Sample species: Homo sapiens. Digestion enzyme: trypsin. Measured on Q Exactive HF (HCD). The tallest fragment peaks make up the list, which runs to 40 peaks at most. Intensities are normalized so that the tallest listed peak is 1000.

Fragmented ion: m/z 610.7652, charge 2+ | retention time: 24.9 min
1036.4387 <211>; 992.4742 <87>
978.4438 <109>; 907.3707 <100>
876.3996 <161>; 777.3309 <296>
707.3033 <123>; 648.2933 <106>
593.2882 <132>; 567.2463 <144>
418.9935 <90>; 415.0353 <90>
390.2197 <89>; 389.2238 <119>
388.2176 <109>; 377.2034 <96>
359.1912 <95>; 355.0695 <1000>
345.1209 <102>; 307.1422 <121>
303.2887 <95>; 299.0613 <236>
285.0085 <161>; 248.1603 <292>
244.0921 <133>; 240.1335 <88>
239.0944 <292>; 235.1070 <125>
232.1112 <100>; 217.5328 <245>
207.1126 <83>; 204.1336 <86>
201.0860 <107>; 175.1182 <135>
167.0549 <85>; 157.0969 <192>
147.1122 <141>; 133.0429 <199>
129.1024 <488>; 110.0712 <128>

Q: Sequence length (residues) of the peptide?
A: The peptide has 10 residues.

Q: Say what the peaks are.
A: immonium C(cam) 133.0429, a2 157.0969, y1 175.1182, b3 345.1209, y9^2+ 567.2463, y5 648.2933, y6 777.3309, y7 876.3996, y8 1036.4387

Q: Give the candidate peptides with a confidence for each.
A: SPC[Carbamidomethyl]VEEEQSR (0.99)

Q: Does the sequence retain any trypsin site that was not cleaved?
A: It has none.

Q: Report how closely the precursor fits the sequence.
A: We calculate m/z 610.7642, so the error is +1.6 ppm.

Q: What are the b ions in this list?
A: b3.